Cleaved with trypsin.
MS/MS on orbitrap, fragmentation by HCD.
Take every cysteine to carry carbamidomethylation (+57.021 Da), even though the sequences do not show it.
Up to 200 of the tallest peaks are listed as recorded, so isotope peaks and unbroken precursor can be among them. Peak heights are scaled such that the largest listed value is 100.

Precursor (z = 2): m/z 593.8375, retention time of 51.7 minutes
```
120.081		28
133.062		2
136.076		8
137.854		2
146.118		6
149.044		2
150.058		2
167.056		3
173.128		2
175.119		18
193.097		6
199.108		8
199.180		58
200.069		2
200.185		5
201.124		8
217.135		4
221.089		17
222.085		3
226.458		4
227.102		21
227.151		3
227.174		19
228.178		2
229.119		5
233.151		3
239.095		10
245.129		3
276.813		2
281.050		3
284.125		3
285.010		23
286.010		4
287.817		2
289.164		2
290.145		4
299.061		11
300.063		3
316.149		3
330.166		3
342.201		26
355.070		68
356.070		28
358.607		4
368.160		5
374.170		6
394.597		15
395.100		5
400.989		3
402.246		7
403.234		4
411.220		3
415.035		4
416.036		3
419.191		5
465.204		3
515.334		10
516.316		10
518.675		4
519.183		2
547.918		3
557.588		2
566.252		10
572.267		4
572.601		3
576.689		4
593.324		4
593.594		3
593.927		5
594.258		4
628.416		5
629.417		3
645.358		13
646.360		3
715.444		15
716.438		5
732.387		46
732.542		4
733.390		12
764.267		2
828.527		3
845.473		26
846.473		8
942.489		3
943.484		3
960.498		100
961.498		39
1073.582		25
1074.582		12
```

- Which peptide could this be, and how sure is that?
  #1 ILDLSELLDR [0.99]

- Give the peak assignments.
  173.13 → internal LS-CO
175.12 → y1
199.18 → a2
200.19 → a2 M+1
201.12 → internal LS
227.17 → b2
228.18 → b2 M+1
229.12 → internal LD
290.15 → y2
316.15 → internal DLS
330.17 → internal LSE
342.20 → b3
403.23 → y3
516.32 → y4
645.36 → y5
646.36 → y5 M+1
732.39 → y6
733.39 → y6 M+1
845.47 → y7
846.47 → y7 M+1
942.49 → y8-H2O
943.48 → y8-H2O M+1
960.50 → y8
961.50 → y8 M+1
1073.58 → y9
1074.58 → y9 M+1